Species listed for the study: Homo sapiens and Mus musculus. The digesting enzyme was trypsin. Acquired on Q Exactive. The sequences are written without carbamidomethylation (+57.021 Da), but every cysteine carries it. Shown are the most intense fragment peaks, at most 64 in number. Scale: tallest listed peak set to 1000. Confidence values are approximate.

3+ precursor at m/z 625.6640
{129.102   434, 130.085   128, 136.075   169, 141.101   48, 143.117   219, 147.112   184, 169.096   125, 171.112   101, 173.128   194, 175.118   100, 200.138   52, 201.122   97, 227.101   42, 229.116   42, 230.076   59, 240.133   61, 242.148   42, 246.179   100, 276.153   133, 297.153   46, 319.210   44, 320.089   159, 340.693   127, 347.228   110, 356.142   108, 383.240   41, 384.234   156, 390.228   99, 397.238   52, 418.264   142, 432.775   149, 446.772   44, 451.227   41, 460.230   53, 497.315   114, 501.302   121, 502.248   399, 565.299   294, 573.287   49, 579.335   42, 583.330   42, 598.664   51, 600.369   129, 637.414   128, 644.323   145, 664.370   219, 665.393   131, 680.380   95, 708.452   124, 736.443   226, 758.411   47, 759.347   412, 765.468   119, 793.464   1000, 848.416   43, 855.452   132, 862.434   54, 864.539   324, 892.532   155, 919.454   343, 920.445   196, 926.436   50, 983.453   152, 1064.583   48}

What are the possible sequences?
LNRLPAAGVGDM(+15.99)VM(+15.99)ATVK
Certainty: confident, 99%

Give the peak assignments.
147.112 -> y1; 246.179 -> y2; 347.228 -> y3; 418.264 -> y4; 565.299 -> y5; 664.370 -> y6; 926.436 -> y8; 983.453 -> y9; 384.234 -> b3; 497.315 -> b4; 736.443 -> b7; 793.464 -> b8; 397.238 -> b8²⁺; 892.532 -> b9; 446.772 -> b9²⁺; 1064.583 -> b11; 129.102 -> y1-H2O; 130.085 -> y1-NH3; 201.122 -> y4-NH3²⁺; 501.302 -> y5-CH4SO; 600.369 -> y6-CH4SO; 862.434 -> y8-CH4SO; 919.454 -> y9-CH4SO; 200.138 -> a2; 708.452 -> a7; 765.468 -> a8; 864.539 -> a9; 240.133 -> int(PAA); 297.153 -> int(PAAG); 320.089 -> int(GDM(+15.99))

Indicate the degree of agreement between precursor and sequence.
Since the calculated m/z is 625.6657, the error works out to -2.8 ppm.

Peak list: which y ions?
y1, y2, y3, y4, y5, y6, y8 and y9.

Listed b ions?
b3, b4, b7, b8, b9 and b11.